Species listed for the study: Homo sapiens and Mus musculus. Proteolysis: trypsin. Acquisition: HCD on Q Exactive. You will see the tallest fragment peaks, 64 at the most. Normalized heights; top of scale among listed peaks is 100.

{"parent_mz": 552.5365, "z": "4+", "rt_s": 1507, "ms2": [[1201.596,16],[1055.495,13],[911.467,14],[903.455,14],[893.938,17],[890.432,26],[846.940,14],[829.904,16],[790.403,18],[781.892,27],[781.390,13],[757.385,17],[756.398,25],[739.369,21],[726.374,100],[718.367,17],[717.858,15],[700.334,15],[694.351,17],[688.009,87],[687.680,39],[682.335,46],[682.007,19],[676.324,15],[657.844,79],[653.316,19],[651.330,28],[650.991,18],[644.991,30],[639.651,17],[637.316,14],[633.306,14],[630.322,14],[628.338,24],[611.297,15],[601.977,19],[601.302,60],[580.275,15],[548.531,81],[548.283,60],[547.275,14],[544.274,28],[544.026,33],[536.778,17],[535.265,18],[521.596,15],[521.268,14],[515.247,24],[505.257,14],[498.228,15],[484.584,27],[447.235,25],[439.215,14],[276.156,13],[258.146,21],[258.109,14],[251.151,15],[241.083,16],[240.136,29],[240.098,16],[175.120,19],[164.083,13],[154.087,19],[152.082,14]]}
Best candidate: KQEELQHLEQQRQQQEK, 99%
PTMs: none | Chemical formula: C91H151N31O33 | Mass error: +3.5 ppm | Bond coverage: 11 of 16 | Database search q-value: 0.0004 | Organism: Mus musculus | Precursor neutral mass: 2206.117 Da
Peak identities: 240.10 internal-QE-H2O, 240.14 b2-NH3, 251.15 internal-HL, 258.11 internal-QE, 258.15 y2-H2O, 276.16 y2, 447.24 b7^2+, 484.58 y11^3+, 498.23 b4-NH3, 515.25 b4, 536.78 y8^2+, 548.28 parent-NH3^4+, 548.53 parent-NH3^4+ 13C, 601.30 y9^2+, 601.98 b14^3+, 611.30 b5-NH3, 628.34 b5, 650.99 y15^3+, 651.33 y15^3+ 13C, 657.84 y10^2+, 687.68 b16^3+, 688.01 b16^3+ 13C, 717.86 y11-NH3^2+, 726.37 y11^2+, 739.37 b6-NH3, 756.40 b6, 781.39 y12-H2O^2+, 781.89 y12-NH3^2+, 790.40 y12^2+, 846.94 y13^2+, 893.94 b14-NH3^2+, 911.47 y14^2+, 1201.60 y9